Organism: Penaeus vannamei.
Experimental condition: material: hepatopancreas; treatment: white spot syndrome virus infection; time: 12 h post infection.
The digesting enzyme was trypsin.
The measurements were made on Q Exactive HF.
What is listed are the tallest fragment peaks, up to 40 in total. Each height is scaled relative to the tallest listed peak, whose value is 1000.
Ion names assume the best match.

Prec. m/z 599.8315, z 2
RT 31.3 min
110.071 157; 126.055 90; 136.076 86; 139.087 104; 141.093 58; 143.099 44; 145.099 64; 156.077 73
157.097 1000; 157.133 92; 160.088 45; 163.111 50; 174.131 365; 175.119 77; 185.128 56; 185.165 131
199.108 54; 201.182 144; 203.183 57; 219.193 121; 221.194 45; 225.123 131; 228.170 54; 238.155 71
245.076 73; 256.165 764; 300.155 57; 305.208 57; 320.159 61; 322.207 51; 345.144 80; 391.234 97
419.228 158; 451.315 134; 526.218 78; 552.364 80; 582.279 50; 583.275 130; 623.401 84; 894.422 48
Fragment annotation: 451.315: y1 +K(+304.21); 552.364: y2 +T; 623.401: y3 +A; 185.128: b2 +AL; 300.155: b3 +D; 157.133: a2
Candidates:
1. ALDEFATK(+304.21)	0.75